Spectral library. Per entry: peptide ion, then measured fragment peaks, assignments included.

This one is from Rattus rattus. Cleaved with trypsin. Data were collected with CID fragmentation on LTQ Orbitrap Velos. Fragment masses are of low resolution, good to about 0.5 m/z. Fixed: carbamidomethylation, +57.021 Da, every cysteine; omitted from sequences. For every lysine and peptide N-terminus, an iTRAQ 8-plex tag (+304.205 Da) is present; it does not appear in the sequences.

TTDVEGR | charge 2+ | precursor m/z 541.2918
> 941.6 ... 4%
> 940.6 ... 4%
> 939.5 ... 7%
> 938.5 ... 3%
> 937.5 ... 9%
> 936.5 ... 3%
> 935.6 ... 7%
> 933.6 ... 4%
> 923.5 ... 4%
> 921.5 ... 6%
> 920.5 ... 3%
> 919.5 ... 7%
> 918.5 ... 3%
> 917.6 ... 6%
> 915.5 ... 3%
> 907.5 ... 4% (b6)
> 864.5 ... 3%
> 863.5 ... 11%
> 861.6 ... 4%
> 859.4 ... 3%
> 851.5 ... 11% (b5 iso1)
> 850.5 ... 43% (b5)
> 849.5 ... 4%
> 832.5 ... 9% (b5-H2O)
> 822.6 ... 3%
> 778.4 ... 28%
> 777.4 ... 88%
> 760.4 ... 3%
> 759.4 ... 5%
> 733.4 ... 5%
> 721.5 ... 9% (b4)
> 703.5 ... 3% (b4-H2O)
> 691.4 ... 4%
> 677.4 ... 7% (y6 iso1)
> 676.4 ... 26% (y6)
> 623.4 ... 15% (b3 iso1)
> 622.4 ... 75% (b3)
> 621.4 ... 6%
> 605.4 ... 4%
> 604.4 ... 14% (b3-H2O)
> 578.3 ... 3%
> 575.3 ... 8% (y5)
> 510.4 ... 4%
> 507.3 ... 5% (b2)
> 489.3 ... 3% (b2-H2O)
> 483.4 ... 3%
> 461.3 ... 18% (y4 iso1)
> 460.3 ... 100% (y4)
> 406.3 ... 7% (b1)
> 388.3 ... 15%
> 362.4 ... 7%
> 361.3 ... 5% (y3)
> 326.2 ... 3%
> 317.4 ... 3%
> 233.2 ... 6%
> 232.2 ... 64% (y2)
> 219.2 ... 3%
> 215.1 ... 5% (y2-NH3)
> 203.2 ... 3%
> 201.1 ... 8%
> 198.1 ... 3%
> 186.1 ... 3%
> 175.1 ... 4% (y1)
> 158.2 ... 3% (y1-NH3)
Assignment confidence: 0.99

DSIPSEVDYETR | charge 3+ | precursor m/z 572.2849
> 1411.5 ... 3%
> 1147.8 ... 7% (b8)
> 1009.6 ... 13%
> 998.6 ... 5% (y8)
> 962.8 ... 6%
> 933.4 ... 2%
> 911.6 ... 7% (y7)
> 903.5 ... 3%
> 804.3 ... 4%
> 802.9 ... 7%
> 783.6 ... 12%
> 782.6 ... 11% (y6)
> 693.4 ... 3%
> 684.6 ... 5%
> 683.4 ... 27% (y5)
> 665.4 ... 5% (y5-H2O)
> 621.5 ... 10% (b3 iso1)
> 620.5 ... 100% (b3)
> 602.4 ... 5% (b3-H2O)
> 592.3 ... 4%
> 550.3 ... 5% (y4-H2O)
> 548.3 ... 12% (y9^2+)
> 533.3 ... 5%
> 528.3 ... 17%
> 527.1 ... 4%
> 507.3 ... 14% (b2)
> 499.1 ... 3%
> 492.2 ... 5%
> 472.4 ... 8%
> 463.2 ... 3%
> 458.5 ... 5%
> 451.5 ... 6%
> 413.2 ... 5%
> 410.6 ... 4%
> 408.3 ... 4%
> 407.3 ... 4%
> 405.3 ... 4% (y3)
> 365.3 ... 3%
> 364.7 ... 3%
> 348.5 ... 2%
> 338.5 ... 5%
> 333.4 ... 4%
> 297.4 ... 6%
> 296.2 ... 3%
> 286.3 ... 3%
> 277.0 ... 6%
> 276.2 ... 18% (y2)
> 268.2 ... 4%
> 259.2 ... 3% (y2-NH3)
> 256.3 ... 2%
> 247.2 ... 4%
> 219.3 ... 8%
> 202.1 ... 10%
> 201.3 ... 11%
> 198.2 ... 3%
> 197.1 ... 5%
> 190.1 ... 3%
> 185.1 ... 3%
> 183.2 ... 5%
> 175.3 ... 4% (y1)
> 173.1 ... 5%
> 169.2 ... 2%
> 167.1 ... 4%
> 163.0 ... 4%
Assignment confidence: 0.99

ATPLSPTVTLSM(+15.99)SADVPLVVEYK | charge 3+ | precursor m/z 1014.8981
> 1893.9 ... 3%
> 1892.9 ... 10%
> 1891.8 ... 9%
> 1418.8 ... 3%
> 1417.7 ... 5%
> 1416.8 ... 3%
> 1415.7 ... 3%
> 1413.5 ... 9%
> 1412.5 ... 7%
> 1373.9 ... 3% (b11 iso1)
> 1372.8 ... 4% (b11)
> 1370.0 ... 6%
> 1366.8 ... 7% (y9 iso1)
> 1365.8 ... 10% (y9)
> 1317.7 ... 4%
> 1316.6 ... 7%
> 1296.9 ... 3% (b22^2+)
> 1287.9 ... 4%
> 1286.8 ... 12% (b10 iso1)
> 1285.8 ... 21% (b10)
> 1284.8 ... 3%
> 1251.9 ... 4% (y8 iso1)
> 1250.8 ... 5% (y8)
> 1172.8 ... 7% (b9)
> 1154.8 ... 3%
> 1153.7 ... 13%
> 1152.7 ... 58% (y7 iso1)
> 1151.8 ... 100% (y7)
> 1151.0 ... 14% (b20^2+)
> 1118.6 ... 3%
> 1106.6 ... 3%
> 1101.4 ... 7% (b19^2+)
> 1072.7 ... 10% (b8 iso1)
> 1071.7 ... 25% (b8)
> 1019.6 ... 4%
> 972.7 ... 4% (b7)
> 947.6 ... 4%
> 946.8 ... 19% (b16^2+)
> 941.6 ... 6% (y5)
> 937.9 ... 6%
> 898.1 ... 5%
> 897.4 ... 15% (b15^2+)
> 888.2 ... 10% (b15-H2O^2+)
> 843.6 ... 8%
> 842.6 ... 21% (y4)
> 831.2 ... 6%
> 830.4 ... 4%
> 821.5 ... 7%
> 795.2 ... 5%
> 775.6 ... 4% (b5 iso1)
> 774.6 ... 13% (b5)
> 751.6 ... 5% (b12-H2O^2+)
> 744.5 ... 3% (y3 iso1)
> 743.6 ... 10% (y3)
> 722.4 ... 8%
> 687.6 ... 11% (b4)
> 634.5 ... 6%
> 614.4 ... 8% (y2)
> 607.3 ... 5%
> 576.6 ... 5% (y7^2+)
> 508.2 ... 4%
> 477.4 ... 14% (b2)
> 451.4 ... 4% (y1)
> 376.4 ... 7% (b1)
Assignment confidence: 0.99

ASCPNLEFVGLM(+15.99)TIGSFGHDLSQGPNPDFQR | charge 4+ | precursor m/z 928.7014
> 1493.8 ... 12%
> 1421.1 ... 15%
> 1420.5 ... 26% (b24^2+)
> 1392.8 ... 35%
> 1391.9 ... 57% (b23^2+)
> 1383.9 ... 20%
> 1328.9 ... 14%
> 1327.9 ... 23% (b22^2+)
> 1323.7 ... 21% (b9 iso1)
> 1322.7 ... 42% (b9)
> 1319.7 ... 16%
> 1319.0 ... 25% (y24^2+ or b22-H2O^2+)
> 1285.3 ... 27%
> 1284.4 ... 45% (b21^2+)
> 1246.3 ... 17%
> 1245.4 ... 27% (y23^2+)
> 1227.8 ... 27% (b20^2+)
> 1224.5 ... 13% (b8 iso1)
> 1223.6 ... 24% (b8)
> 1196.7 ... 30%
> 1195.8 ... 44% (y22^2+)
> 1187.7 ... 16%
> 1186.8 ... 19%
> 1167.3 ... 13% (y21^2+)
> 1146.6 ... 11% (y10 iso1)
> 1145.5 ... 19% (y10)
> 1137.8 ... 16%
> 1111.8 ... 11%
> 1110.9 ... 23% (y20^2+)
> 1077.6 ... 27% (b7 iso1)
> 1076.6 ... 53% (b7)
> 1058.5 ... 12% (y9)
> 1037.2 ... 22% (y19^2+)
> 986.8 ... 24% (y18^2+)
> 956.1 ... 13% (b15^2+)
> 952.6 ... 13%
> 948.1 ... 51%
> 947.4 ... 58% (b6 or b15-H2O^2+)
> 931.5 ... 16%
> 901.7 ... 28% (y16^2+)
> 875.4 ... 12%
> 874.5 ... 44% (y7 iso1)
> 873.5 ... 100% (y7)
> 834.5 ... 16% (b5)
> 820.5 ... 12%
> 815.5 ... 16%
> 784.5 ... 11% (y14^2+)
> 776.5 ... 11% (y6)
> 756.4 ... 11%
> 703.5 ... 13%
> 702.4 ... 18% (b4-H2O)
> 690.5 ... 28%
> 682.0 ... 11%
> 663.4 ... 29% (y5 iso1)
> 662.4 ... 93% (y5)
> 623.3 ... 24% (b3)
> 612.5 ... 18%
> 538.9 ... 25%
> 530.1 ... 13%
> 474.4 ... 20%
> 465.9 ... 26% (y8^2+)
> 450.3 ... 31% (y3)
> 437.4 ... 17% (y7^2+)
> 376.3 ... 17% (b1)
Assignment confidence: 0.99